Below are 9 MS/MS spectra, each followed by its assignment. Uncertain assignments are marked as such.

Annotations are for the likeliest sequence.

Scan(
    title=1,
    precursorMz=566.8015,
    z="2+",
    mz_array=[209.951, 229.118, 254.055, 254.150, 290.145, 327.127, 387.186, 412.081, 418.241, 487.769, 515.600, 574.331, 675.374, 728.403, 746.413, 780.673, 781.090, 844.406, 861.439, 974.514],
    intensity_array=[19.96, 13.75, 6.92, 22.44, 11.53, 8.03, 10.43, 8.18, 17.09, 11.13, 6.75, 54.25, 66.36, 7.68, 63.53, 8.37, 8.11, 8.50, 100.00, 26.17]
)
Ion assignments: 861.44 -> y8, 675.37 -> y6, 746.41 -> y7, 574.33 -> y5, 974.51 -> y9, 254.15 -> b3-H2O, 418.24 -> y3, 229.12 -> int(LD), 290.15 -> y2, 487.77 -> y9²⁺, 387.19 -> b4, 844.41 -> y8-NH3, 728.40 -> y7-H2O
Peptide: GTLDATGVKDR
Probability: 0.99
Modified residues: none | Calculated monoisotopic mass: 1131.5884 Da | Cleavages seen: 7 of 10 | Stretches of unproven order: G1-T2, G7-V8, D10-R11

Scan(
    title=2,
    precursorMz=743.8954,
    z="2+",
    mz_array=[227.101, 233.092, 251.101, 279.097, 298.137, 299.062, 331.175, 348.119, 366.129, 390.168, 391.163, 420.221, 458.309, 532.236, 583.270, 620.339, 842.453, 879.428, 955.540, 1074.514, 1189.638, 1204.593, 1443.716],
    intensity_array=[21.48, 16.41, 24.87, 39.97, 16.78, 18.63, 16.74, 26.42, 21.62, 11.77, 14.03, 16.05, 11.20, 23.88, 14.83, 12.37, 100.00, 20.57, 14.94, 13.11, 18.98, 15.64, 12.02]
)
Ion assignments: 842.45 -> y8, 532.24 -> b5, 1189.64 -> y11, 298.14 -> b3, 955.54 -> y9, 583.27 -> int(PGLEGE)
Peptide: APEYALPGLEGEIK
Probability: 0.60

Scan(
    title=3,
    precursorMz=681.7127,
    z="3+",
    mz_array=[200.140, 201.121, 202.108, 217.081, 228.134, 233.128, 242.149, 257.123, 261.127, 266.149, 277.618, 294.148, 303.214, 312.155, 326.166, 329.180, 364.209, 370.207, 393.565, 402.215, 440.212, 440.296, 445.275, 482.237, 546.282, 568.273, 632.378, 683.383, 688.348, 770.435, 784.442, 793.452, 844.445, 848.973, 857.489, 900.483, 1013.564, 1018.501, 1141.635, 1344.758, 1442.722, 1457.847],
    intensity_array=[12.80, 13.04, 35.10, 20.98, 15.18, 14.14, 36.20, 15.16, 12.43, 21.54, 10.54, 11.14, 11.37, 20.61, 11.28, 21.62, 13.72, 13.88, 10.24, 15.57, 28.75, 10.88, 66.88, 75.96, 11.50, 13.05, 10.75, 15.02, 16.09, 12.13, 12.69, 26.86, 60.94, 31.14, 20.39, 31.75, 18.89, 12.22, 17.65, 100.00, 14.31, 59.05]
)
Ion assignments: 1344.76 -> y12, 445.28 -> y4, 1457.85 -> y13, 242.15 -> int(LQ), 848.97 -> y15-NH3²⁺, 440.21 -> b4-H2O, 793.45 -> y14²⁺, 329.18 -> int(SLQ), 217.08 -> b2, 312.16 -> b3-H2O, 857.49 -> y15²⁺, 257.12 -> int(QQ), 370.21 -> int(LQQ), 568.27 -> b5-H2O, 201.12 -> int(SL), 784.44 -> y14-H2O²⁺, 770.44 -> y7
Peptide: ESLQQIGTFLRPLDLGQK
Probability: 0.90
Modified residues: none | Calculated monoisotopic mass: 2042.1160 Da | Cleavages seen: 7 of 17 | Stretches of unproven order: E1-S2, G7-R11, P12-D14, L15-K18

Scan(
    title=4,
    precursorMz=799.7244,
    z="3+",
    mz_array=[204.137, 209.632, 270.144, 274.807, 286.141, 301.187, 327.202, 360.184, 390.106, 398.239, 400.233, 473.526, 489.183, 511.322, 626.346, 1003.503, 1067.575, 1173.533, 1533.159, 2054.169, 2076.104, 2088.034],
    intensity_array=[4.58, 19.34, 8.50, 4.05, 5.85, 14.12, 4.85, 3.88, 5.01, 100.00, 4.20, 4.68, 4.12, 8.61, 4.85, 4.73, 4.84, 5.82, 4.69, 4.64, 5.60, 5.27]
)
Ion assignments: 398.24 -> y4, 301.19 -> y3, 511.32 -> y5, 286.14 -> b3, 390.11 -> int(GDGC[+57.0215]), 626.35 -> y6, 1067.58 -> y10, 204.14 -> y2
Peptide: IGDGC[+57.0215]VIM[+15.9949]M[+15.9949]HALVQDVDIPPGK
Probability: 0.90
Modified residues: carbamidomethylation on C5, oxidation on M8 and oxidation on M9 | Calculated monoisotopic mass: 2396.1538 Da | Cleavages seen: 7 of 21 | Stretches of unproven order: I1-D3, G4-L12, V13-V16, G21-K22

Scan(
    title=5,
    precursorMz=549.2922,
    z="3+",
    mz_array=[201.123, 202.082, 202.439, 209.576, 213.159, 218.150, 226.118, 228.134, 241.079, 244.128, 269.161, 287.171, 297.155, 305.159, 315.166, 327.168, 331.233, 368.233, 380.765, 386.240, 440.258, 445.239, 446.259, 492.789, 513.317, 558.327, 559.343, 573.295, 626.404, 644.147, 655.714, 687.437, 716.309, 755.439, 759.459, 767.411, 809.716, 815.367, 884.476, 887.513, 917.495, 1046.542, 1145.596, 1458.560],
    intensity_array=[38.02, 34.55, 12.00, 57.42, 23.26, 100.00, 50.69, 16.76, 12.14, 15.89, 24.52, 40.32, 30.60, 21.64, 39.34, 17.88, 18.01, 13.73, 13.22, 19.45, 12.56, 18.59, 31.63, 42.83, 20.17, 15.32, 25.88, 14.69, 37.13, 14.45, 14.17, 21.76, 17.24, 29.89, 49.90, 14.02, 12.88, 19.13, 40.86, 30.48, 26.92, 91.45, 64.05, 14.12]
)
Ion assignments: 218.15 -> y2, 1046.54 -> y9, 1145.60 -> y10, 226.12 -> b3-H2O, 315.17 -> int(GGSL), 201.12 -> y2-NH3, 202.08 -> int(GGS), 446.26 -> y4, 917.50 -> y8, 559.34 -> y5, 687.44 -> y6, 331.23 -> y3, 244.13 -> b3, 573.30 -> y10²⁺
Peptide: SVGGSLVEDDKIDLAK
Probability: 0.99
Modified residues: none | Calculated monoisotopic mass: 1644.8570 Da | Cleavages seen: 9 of 15 | Stretches of unproven order: S1-G3, G4-L6, A15-K16

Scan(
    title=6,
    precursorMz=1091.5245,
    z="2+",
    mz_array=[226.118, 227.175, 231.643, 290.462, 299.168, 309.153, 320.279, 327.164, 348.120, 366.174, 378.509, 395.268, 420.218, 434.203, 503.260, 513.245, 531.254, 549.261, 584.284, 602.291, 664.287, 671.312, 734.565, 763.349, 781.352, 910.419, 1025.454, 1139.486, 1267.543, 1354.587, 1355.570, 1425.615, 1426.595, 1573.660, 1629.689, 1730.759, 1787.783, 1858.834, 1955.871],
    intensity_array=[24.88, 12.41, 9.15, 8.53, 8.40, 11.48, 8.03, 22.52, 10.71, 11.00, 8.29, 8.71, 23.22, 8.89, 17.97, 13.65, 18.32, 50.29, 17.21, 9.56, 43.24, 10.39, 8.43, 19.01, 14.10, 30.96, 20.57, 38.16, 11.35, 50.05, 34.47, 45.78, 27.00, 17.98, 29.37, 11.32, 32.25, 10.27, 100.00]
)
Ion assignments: 1955.87 -> y19, 549.26 -> y5, 1354.59 -> y12, 1425.62 -> y13, 664.29 -> y6, 1139.49 -> y10, 1787.78 -> y17, 910.42 -> y8, 1629.69 -> y15, 226.12 -> int(PAG), 420.22 -> y4, 327.16 -> int(PAGT), 1025.45 -> y9, 763.35 -> y7, 531.25 -> y5-H2O, 227.18 -> b2, 1267.54 -> y11, 1730.76 -> y16, 1858.83 -> y18, 434.20 -> int(FASQ), 395.27 -> b4
Peptide: LIPAGTGFASQNDFVDEGTSR
Probability: 0.99
Modified residues: none | Calculated monoisotopic mass: 2181.0338 Da | Cleavages seen: 15 of 20 | Stretches of unproven order: G7-F8, G18-R21

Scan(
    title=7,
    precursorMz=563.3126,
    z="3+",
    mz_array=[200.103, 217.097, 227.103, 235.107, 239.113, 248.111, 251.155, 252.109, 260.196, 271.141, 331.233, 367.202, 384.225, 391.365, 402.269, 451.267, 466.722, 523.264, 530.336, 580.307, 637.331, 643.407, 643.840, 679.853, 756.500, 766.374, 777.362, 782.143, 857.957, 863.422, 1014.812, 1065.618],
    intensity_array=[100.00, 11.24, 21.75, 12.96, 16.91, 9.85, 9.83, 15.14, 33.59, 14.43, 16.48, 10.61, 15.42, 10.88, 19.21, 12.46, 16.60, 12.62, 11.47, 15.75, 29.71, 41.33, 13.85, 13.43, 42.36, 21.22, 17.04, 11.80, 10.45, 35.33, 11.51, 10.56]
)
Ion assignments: 200.10 -> b2, 756.50 -> y7, 643.41 -> y6, 260.20 -> y2, 402.27 -> y4, 777.36 -> b8-H2O, 239.11 -> int(HT), 466.72 -> b9²⁺, 331.23 -> y3, 384.23 -> int(LQAA), 252.11 -> int(NH), 271.14 -> b3, 643.84 -> b12²⁺, 523.26 -> b10²⁺, 530.34 -> y5
Peptide: AQANHTATHLLQAALK
Probability: 0.99
Modified residues: none | Calculated monoisotopic mass: 1686.9166 Da | Cleavages seen: 8 of 15 | Stretches of unproven order: A1-Q2, N4-H9, L15-K16

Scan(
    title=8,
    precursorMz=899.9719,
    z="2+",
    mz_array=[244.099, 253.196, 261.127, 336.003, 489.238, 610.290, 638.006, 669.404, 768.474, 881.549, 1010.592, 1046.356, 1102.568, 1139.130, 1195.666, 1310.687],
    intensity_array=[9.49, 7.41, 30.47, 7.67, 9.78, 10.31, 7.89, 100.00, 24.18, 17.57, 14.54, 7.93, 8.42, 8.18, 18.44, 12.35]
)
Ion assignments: 669.40 -> y7, 261.13 -> b2, 768.47 -> y8, 1195.67 -> y12, 881.55 -> y9, 1010.59 -> y10, 1310.69 -> y13, 489.24 -> b4
Peptide: LM[+15.9949]VEDGQEIVPGAVVAR
Probability: 0.90
Modified residues: oxidation on M2 | Calculated monoisotopic mass: 1797.9295 Da | Cleavages seen: 7 of 16 | Stretches of unproven order: L1-M2, V3-E4, G6-Q7, P11-R17

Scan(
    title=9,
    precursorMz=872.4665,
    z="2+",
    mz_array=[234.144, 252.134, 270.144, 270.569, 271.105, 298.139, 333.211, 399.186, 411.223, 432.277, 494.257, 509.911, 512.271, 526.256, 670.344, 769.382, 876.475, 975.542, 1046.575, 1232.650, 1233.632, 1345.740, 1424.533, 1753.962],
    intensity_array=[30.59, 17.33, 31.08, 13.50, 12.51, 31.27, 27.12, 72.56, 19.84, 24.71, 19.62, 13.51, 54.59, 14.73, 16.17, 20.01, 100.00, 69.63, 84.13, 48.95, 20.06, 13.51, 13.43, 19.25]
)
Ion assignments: 876.48 -> y10, 1046.58 -> y12, 399.19 -> b4, 975.54 -> y11, 512.27 -> b5, 1232.65 -> y13, 298.14 -> int(PAE), 270.14 -> b3, 234.14 -> y2, 333.21 -> y3, 432.28 -> y4, 769.38 -> b7, 411.22 -> int(PAEL), 494.26 -> b5-H2O, 252.13 -> b3-H2O, 1345.74 -> y14
Peptide: TPAELWAVGGSGSVVVSK
Probability: 0.99
Modified residues: none | Calculated monoisotopic mass: 1742.9203 Da | Cleavages seen: 9 of 17 | Stretches of unproven order: T1-A3, G9-V14, S17-K18

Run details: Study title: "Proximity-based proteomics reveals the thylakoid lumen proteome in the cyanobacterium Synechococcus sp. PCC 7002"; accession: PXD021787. The study covers Synechococcus sp. and Picosynechococcus sp. PCC 7002. Protease used: trypsin. Instrument: Q Exactive HF-X. Note that fragments of known charge are reported as if singly charged.